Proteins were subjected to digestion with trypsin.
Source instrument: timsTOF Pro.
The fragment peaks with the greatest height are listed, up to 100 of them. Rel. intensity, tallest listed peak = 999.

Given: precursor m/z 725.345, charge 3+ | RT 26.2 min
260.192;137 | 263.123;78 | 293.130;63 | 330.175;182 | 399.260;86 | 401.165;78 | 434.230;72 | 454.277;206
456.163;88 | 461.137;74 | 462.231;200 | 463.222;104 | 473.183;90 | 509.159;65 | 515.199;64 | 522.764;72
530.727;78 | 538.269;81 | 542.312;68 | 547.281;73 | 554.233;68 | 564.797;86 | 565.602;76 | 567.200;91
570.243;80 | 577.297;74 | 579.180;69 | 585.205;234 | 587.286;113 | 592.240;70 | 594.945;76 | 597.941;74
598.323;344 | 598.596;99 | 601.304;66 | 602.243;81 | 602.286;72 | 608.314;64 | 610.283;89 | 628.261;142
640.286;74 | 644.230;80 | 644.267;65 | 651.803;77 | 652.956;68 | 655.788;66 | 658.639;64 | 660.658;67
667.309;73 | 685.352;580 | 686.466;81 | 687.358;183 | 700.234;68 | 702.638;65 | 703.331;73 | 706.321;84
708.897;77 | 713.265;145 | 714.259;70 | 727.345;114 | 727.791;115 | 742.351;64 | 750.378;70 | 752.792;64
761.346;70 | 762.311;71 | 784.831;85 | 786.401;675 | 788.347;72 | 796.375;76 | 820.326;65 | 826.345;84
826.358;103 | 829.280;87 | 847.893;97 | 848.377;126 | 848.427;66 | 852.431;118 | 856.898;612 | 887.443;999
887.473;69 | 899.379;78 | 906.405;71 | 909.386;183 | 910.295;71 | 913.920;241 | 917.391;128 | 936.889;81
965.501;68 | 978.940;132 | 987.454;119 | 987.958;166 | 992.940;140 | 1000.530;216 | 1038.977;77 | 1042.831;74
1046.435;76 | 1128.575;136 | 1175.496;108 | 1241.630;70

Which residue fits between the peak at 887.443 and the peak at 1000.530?
They sit 113.087 apart, and that matches leucine or isoleucine (L/I) (residue mass 113.084).

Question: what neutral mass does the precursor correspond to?
Computed: 2173.013 Da. Method: (m/z − 1.00728) × 3.

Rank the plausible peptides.
* VTFNPDNEEQLTTSGSGHIK, 0.99

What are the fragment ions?
260.19 y2
454.28 y4
598.32 y6
685.35 y7
786.40 y8
887.44 y9
1000.53 y10
564.80 y11^2+
856.90 y16^2+
913.92 y17^2+
987.45 y18^2+
658.64 y18^3+
462.23 b4
788.35 b7
917.39 b8
1046.44 b9
742.35 y14-NH3^2+
847.89 y16-H2O^2+
848.38 y16-NH3^2+
978.94 y18-NH3^2+
330.18 b3-H2O
899.38 b8-H2O
585.21 int. PDNEE
713.27 int. PDNEEQ
987.96 y18^2+ M+1